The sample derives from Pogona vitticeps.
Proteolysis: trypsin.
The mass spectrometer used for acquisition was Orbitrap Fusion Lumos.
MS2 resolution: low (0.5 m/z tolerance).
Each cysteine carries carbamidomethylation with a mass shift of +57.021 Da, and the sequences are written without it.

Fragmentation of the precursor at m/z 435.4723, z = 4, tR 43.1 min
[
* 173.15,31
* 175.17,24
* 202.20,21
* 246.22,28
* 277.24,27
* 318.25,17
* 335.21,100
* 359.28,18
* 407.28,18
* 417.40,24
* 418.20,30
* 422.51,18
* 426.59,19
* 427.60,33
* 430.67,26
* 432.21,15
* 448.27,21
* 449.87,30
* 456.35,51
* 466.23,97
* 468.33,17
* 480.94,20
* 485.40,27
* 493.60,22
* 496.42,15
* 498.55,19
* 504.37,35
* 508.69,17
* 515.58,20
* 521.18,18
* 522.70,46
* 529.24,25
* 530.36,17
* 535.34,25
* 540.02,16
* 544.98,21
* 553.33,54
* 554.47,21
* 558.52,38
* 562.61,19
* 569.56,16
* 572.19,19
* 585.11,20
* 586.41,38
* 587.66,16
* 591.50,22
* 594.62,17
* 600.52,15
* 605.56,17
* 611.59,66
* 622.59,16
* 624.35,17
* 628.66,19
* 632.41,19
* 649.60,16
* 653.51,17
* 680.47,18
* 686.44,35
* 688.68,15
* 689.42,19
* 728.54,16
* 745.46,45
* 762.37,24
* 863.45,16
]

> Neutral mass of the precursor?
The expression (m/z − 1.00728) × 4 evaluates to 1737.860 Da.

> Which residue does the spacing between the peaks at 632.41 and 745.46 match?
Observed difference: 113.05. Matching residue: leucine or isoleucine (L/I). Residue mass: 113.08.

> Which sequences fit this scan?
* KM[Oxidation]VEQLKIEASMCR, near certain, 99%

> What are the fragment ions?
* 175.17 = y1
* 335.21 = y2
* 448.27 = y3-H2O
* 466.23 = y3
* 504.37 = b4
* 522.70 = b13(3+)
* 553.33 = y4
* 558.52 = b9(2+)
* 624.35 = y5
* 632.41 = b5
* 745.46 = b6

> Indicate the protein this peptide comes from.
Guanine nucleotide-binding protein subunit gamma (GNG3, A0A6J0TZN0), residues 18 to 31.

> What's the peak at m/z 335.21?
What appears at m/z 335.21 is y2, namely the last 2 residues (CR), charge 1+.